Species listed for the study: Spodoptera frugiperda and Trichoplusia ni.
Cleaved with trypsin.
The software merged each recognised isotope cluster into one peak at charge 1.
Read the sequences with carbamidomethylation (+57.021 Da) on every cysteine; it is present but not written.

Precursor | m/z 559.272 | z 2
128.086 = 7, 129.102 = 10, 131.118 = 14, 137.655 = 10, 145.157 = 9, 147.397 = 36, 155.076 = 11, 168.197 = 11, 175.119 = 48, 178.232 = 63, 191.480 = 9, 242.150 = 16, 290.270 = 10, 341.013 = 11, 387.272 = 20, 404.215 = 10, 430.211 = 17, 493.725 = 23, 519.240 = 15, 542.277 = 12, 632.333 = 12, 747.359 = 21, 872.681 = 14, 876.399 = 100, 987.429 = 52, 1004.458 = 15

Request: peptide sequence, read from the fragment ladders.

The precursor, m/z 559.272 with charge state 2+, has neutral mass 1116.529 Da.

y series, read from the C-terminus, beginning at water plus a proton (19.018):
y? 404.215: +385.197 = a gap (residues unknown)
y? 519.240: +115.025 = D
y? 632.333: +113.093 = L/I
y? 747.359: +115.026 = D
y? 876.399: +129.040 = E
y? 1004.458: +128.059 = Q
Step from the final y ion to the whole peptide (MH+): 113.08 = L/I

Partial sequence: LQEDLD<gap 385.197>. Any L could be I.

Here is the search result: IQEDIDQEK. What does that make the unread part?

The gap of 385.197 is QEK, calculated 385.196.
Its calculated mass is 1116.530 Da, and the precursor gives 1116.529.

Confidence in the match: 99%
Peak labels:
  129.102 y1-H2O
  242.150 b2
  404.215 y3
  493.725 y8-H2O^2
  519.240 y4
  632.333 y5
  747.359 y6
  876.399 y7
  987.429 y8-NH3
  1004.458 y8